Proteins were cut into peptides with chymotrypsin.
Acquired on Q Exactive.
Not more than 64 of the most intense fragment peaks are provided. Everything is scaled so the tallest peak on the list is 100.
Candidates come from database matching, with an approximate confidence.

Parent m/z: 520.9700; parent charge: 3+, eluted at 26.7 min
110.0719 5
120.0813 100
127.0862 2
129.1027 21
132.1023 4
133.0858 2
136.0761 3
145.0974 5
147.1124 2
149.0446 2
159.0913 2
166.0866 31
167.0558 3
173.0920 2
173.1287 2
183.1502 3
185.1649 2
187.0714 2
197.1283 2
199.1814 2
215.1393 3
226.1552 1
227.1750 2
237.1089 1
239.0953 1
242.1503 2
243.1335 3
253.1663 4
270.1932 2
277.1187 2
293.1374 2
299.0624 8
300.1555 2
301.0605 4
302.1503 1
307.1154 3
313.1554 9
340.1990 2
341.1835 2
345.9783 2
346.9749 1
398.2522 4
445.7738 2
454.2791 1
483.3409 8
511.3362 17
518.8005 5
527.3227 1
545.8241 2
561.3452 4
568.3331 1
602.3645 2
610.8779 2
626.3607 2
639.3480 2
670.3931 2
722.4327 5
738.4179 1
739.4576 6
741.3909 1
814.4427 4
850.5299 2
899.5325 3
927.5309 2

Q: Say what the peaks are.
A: 120.0813 -> Imm-F; 166.0866 -> y1; 511.3362 -> b4; 313.1554 -> y2; 483.3409 -> a4; 722.4327 -> b6; 518.8005 -> b9 2+; 398.2522 -> b3; 253.1663 -> b2-NH3; 215.1393 -> internal EI-CO; 243.1335 -> internal EI; 639.3480 -> internal PNKGEI; 270.1932 -> b2; 300.1555 -> internal GEI; 850.5299 -> b7; 187.0714 -> internal GE; 127.0862 -> b2-NH3 2+; 340.1990 -> internal PNK; 242.1503 -> internal QL; 454.2791 -> b8 2+

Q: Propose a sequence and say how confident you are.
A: IRQLPNKGEIVFF - almost certain

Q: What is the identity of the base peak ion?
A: You are looking at Imm-F at m/z 120.0813, which corresponds to the immonium ion of phenylalanine.